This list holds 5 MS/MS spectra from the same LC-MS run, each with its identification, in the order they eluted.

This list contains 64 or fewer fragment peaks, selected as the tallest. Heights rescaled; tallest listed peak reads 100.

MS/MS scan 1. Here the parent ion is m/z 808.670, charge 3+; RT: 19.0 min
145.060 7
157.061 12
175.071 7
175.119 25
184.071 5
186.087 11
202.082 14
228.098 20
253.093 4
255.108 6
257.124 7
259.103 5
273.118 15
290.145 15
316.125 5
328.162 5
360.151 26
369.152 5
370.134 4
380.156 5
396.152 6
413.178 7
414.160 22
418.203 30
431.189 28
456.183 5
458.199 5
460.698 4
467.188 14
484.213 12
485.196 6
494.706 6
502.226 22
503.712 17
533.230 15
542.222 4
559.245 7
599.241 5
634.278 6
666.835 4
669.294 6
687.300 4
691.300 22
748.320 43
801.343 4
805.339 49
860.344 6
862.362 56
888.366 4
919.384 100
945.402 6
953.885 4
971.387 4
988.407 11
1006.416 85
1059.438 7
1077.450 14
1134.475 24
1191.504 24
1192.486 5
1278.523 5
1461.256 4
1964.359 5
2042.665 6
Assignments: 175.119: y(1) +R, 290.145: y(2) +D, 418.203: y(3) +Q, 533.230: y(4) +D, 634.278: y(5) +T, 691.300: y(6) +G, 748.320: y(7) +G, 805.339: y(8) +G, 862.362: y(9) +G, 919.384: y(10) +G, 1006.416: y(11) +S, 503.712: y(11)(2+), 1077.450: y(12) +A, 1134.475: y(13) +G, 1191.504: y(14) +G, 1278.523: y(15) +S, 175.071: b(2) +SS, 360.151: b(4) +AN, 431.189: b(5) +A, 502.226: b(6) +A, 559.245: b(7) +G, 687.300: b(9) +GA, 801.343: b(10) +N, 945.402: b(12) +SG, 1059.438: b(14) +GG, 273.118: y(2)-17, 988.407: y(11)-18, 494.706: y(11)-18(2+), 860.344: y(21)-18(2+), 157.061: b(2)-18, 228.098: b(3)-18, 413.178: b(5)-18, 414.160: b(5)-17, 484.213: b(6)-18, 485.196: b(6)-17, 542.222: b(7)-17, 599.241: b(8)-17, 669.294: b(9)-18, 145.060: internal SG, 184.071: internal NS-18, 186.087: internal AN, 202.082: internal NS, 257.124: internal ANA, 259.103: internal NSG, 316.125: internal NSGG, 328.162: internal ANAA
Candidate sequences:
  SSANAAGGANSGGGSSGGASGGGGGTDQDR | 0.99
Modified residues: none | Taxon: Homo sapiens | Precursor neutral mass: 2422.988 Da

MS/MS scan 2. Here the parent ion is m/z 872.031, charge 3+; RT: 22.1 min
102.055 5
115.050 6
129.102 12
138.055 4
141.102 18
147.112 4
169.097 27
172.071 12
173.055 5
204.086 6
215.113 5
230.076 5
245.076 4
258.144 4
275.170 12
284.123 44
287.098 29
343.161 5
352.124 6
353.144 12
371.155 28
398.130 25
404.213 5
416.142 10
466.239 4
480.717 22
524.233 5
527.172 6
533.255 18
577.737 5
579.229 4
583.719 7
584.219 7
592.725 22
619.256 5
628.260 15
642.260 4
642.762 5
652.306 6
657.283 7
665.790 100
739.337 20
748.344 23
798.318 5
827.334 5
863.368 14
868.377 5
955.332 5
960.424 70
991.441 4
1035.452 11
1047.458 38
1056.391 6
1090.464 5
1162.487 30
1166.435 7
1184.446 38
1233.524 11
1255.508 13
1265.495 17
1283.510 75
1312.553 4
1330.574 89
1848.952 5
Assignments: 147.112: y(1) +K, 275.170: y(2) +Q, 404.213: y(3) +E, 533.255: y(4) +E, 748.344: y(6) +SQ, 863.368: y(7) +D, 960.424: y(8) +P, 480.717: y(8)(2+), 1047.458: y(9) +S, 524.233: y(9)(2+), 1162.487: y(10) +D, 1233.524: y(11) +A, 1330.574: y(12) +P, 665.790: y(12)(2+), 991.441: y(18)(2+), 115.050: b(2) +GG, 172.071: b(3) +G, 287.098: b(4) +D, 416.142: b(5) +E, 955.332: b(10), 1056.391: b(11) +T, 1184.446: b(12) +Q, 592.725: b(12)(2+), 1283.510: b(13) +V, 642.260: b(13)(2+), 827.334: b(17)(2+), 129.102: y(1)-18, 258.144: y(2)-17, 1312.553: y(12)-18, 657.283: y(12)-17(2+), 1090.464: y(20)-18(2+), 398.130: b(5)-18, 527.172: b(6)-18, 1166.435: b(12)-18, 583.719: b(12)-18(2+), 1265.495: b(13)-18, 141.102: internal PA-28, 169.097: internal PA, 173.055: internal GD, 230.076: internal GGD, 245.076: internal DE, 284.123: internal PAD, 371.155: internal PADS, 466.239: internal HTQV, 102.055: imm(E), 584.219: b(12)-18(2+)+i, 642.762: b(13)(2+)+i
Candidate sequences:
  GGGDEESGEHTQVPADSPDSQEEQK picked at isotope +1 | 0.90
Modified residues: none | Taxon: Homo sapiens | Precursor neutral mass: 2613.071 Da (M+1 peak)

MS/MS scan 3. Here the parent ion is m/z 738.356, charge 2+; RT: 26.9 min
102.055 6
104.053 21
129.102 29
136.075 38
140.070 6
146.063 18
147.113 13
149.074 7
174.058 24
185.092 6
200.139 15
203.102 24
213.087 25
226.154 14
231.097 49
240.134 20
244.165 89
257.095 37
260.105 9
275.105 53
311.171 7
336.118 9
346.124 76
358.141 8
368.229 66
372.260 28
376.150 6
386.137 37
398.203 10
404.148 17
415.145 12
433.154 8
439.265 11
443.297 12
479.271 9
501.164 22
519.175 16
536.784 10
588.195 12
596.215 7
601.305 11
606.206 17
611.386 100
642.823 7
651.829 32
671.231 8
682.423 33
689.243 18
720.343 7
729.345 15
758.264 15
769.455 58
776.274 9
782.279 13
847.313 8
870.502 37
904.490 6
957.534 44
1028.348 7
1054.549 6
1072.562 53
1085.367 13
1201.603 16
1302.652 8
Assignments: 147.113: y(1) +K, 244.165: y(2) +P, 372.260: y(3) +K, 443.297: y(4) +A, 611.386: y(6) +PA, 682.423: y(7) +A, 769.455: y(8) +S, 870.502: y(9) +T, 957.534: y(10) +S, 479.271: y(10)(2+), 129.102: y(1)-18, 226.154: y(2)-18, 1054.549: y(11)-17, 642.823: y(13)-17(2+), 240.134: internal APA, 311.171: internal APAA, 368.229: internal PAAK, 102.055: imm(E), 104.053: imm(M)
Candidate sequences:
  [Carbamyl]-MTENSTSAPAAKPK | 0.90
Modified residues: carbamylation on the N-terminus | Taxon: Homo sapiens | Precursor neutral mass: 1474.697 Da

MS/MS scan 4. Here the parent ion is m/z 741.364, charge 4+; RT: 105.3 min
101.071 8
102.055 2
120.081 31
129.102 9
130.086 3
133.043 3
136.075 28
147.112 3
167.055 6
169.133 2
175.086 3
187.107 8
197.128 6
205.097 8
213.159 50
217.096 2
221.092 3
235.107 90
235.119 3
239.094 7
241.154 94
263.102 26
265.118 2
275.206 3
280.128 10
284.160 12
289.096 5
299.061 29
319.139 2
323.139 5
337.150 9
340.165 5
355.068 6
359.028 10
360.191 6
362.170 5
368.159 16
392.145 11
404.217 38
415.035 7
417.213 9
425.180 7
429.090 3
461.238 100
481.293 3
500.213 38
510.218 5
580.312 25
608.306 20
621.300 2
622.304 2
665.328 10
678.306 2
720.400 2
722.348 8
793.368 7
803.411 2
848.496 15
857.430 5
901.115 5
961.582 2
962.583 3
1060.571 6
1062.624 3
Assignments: 147.112: y(1) +K, 275.206: y(2) +K, 848.496: y(7), 961.582: y(8) +L, 481.293: y(8)(2+), 1062.624: y(9) +T, 857.430: y(21)(3+), 263.102: b(2) +DF, 392.145: b(3) +E, 129.102: y(1)-18, 130.086: y(1)-17, 235.107: a(2), 101.071: imm(Q), 102.055: imm(E), 120.081: imm(F), 133.043: imm(C(cam)), 136.075: imm(Y), 962.583: y(8)+i
Candidate sequences:
  DFEYC[Carbamidomethyl]QLQSKVEDEQTLGLQFQKK picked at isotope +1 | 0.90
Modified residues: carbamidomethylation on C5 | Taxon: Homo sapiens | Precursor neutral mass: 2961.427 Da (M+1 peak)

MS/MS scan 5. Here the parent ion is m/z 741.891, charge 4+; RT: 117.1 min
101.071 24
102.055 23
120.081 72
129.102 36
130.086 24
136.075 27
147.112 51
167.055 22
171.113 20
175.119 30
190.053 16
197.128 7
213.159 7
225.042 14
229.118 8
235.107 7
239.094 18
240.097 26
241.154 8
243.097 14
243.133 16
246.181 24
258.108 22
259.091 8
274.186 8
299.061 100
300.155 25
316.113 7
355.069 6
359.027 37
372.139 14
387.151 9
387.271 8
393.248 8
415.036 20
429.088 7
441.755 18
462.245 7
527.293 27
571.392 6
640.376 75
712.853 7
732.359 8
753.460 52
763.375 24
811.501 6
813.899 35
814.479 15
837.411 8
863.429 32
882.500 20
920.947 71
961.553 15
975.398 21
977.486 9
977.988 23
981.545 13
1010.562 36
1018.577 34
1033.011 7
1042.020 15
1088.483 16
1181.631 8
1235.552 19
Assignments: 175.119: y(1) +R, 712.853: y(11)(2+), 763.375: y(12)(2+) +T, 813.899: y(13)(2+) +T, 863.429: y(14)(2+) +V, 920.947: y(15)(2+) +D, 977.486: y(16)(2+) +L, 527.293: b(4), 640.376: b(5) +I, 753.460: b(6) +I, 882.500: b(7) +E, 441.755: b(7)(2+), 1010.562: b(8) +Q, 1033.011: y(17)-17(2+), 101.071: imm(Q), 102.055: imm(E), 136.075: imm(Y), 977.988: y(16)(2+)+i
Candidate sequences:
  RIQEIIEQLDVTTSEYEKEKLNER picked at isotope +1 | 0.90
Modified residues: none | Taxon: Homo sapiens | Precursor neutral mass: 2963.535 Da (M+1 peak)

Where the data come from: Taxonomy: Homo sapiens. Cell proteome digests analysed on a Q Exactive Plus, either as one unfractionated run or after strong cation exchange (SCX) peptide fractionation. The sample: method: strong cation exchange fractionation; extract: strong cation exchange peptide fraction; fraction: SCX fraction 2. Proteolysis was carried out with trypsin. These are HCD spectra.